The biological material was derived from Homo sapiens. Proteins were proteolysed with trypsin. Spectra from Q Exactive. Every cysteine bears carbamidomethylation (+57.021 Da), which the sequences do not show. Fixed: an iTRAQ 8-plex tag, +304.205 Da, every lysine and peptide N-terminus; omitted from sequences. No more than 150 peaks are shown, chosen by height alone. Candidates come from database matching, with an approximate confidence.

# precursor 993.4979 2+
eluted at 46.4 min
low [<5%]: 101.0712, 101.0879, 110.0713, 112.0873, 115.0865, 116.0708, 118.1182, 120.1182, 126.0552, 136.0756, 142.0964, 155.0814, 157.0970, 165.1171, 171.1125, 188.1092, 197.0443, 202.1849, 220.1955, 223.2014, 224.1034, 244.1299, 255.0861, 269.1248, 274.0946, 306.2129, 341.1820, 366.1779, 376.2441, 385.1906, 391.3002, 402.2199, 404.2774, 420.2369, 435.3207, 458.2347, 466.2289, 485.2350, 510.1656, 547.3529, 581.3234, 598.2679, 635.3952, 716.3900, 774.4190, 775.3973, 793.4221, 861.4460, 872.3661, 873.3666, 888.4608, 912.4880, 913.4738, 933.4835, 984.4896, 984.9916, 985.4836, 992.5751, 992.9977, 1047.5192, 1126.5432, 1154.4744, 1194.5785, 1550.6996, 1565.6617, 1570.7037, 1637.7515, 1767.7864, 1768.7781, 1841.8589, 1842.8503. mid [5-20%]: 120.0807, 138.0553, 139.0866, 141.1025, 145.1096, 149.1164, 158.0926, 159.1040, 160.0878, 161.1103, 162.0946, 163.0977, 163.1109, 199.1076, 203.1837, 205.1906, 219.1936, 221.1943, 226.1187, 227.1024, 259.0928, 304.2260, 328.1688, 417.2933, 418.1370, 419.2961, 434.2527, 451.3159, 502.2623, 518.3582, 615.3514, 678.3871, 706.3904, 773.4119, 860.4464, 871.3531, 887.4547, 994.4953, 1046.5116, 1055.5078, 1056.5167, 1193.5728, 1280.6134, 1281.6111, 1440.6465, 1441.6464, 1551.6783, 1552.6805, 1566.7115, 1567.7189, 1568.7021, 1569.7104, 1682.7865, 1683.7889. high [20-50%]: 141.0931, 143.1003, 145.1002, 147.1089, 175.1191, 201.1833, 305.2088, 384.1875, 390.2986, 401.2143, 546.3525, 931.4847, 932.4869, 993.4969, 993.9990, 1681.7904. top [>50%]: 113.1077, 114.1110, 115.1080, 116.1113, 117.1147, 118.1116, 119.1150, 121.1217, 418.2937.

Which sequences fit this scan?
IQCSFDASGTLTPER
Confidence in the match: very high, 99%

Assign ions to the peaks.
- 101.07: imm(Q)
- 112.09: imm(R-NH3)
- 113.11: tag reporter
- 114.11: tag reporter
- 115.11: tag reporter
- 116.11: tag reporter
- 117.11: tag reporter
- 118.11: tag reporter
- 118.12: tag reporter
- 119.12: tag reporter
- 120.12: tag reporter
- 121.12: tag reporter
- 158.09: y1-NH3
- 171.11: internal TP-CO
- 175.12: y1
- 199.11: internal TP
- 227.10: internal PE
- 384.19: y3-NH3
- 385.19: y3-NH3 M+1
- 390.30: a1
- 391.30: a1 M+1
- 401.21: y3
- 402.22: y3 M+1
- 418.29: b1
- 419.30: b1 M+1
- 485.24: y4-NH3
- 502.26: y4
- 510.17: internal CSFD
- 518.36: a2
- 546.35: b2
- 547.35: b2 M+1
- 615.35: y5
- 678.39: a3
- 706.39: b3
- 716.39: y6
- 773.41: y7
- 774.42: y7 M+1
- 775.40: b4-H2O
- 793.42: b4
- 860.45: y8
- 861.45: y8 M+1
- 913.47: y9-H2O
- 931.48: y9
- 932.49: y9 M+1
- 933.48: y9 M+2
- 984.49: parent-H2O²⁺
- 984.99: parent-H2O²⁺ M+1
- 993.50: parent²⁺
- 994.00: parent²⁺ M+1
- 994.50: parent²⁺ M+2
- 1046.51: y10
- 1047.52: y10 M+1
- 1055.51: b6
- 1056.52: b6 M+1
- 1126.54: b7
- 1193.57: y11
- 1194.58: y11 M+1
- 1280.61: y12
- 1281.61: y12 M+1
- 1440.65: y13
- 1441.65: y13 M+1
- 1550.70: y14-H2O
- 1551.68: y14-NH3
- 1552.68: y14-NH3 M+1
- 1568.70: y14
- 1569.71: y14 M+1
- 1570.70: y14 M+2

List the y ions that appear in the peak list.
y1, y3, y4, y5, y6, y7, y8, y9, y10, y11, y12, y13 and y14.

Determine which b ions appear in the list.
b1, b2, b3, b4, b6 and b7.

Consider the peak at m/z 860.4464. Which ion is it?
m/z: 860.4464 | Ion: y8 | Description: the last 8 residues (SGTLTPER), charge 1+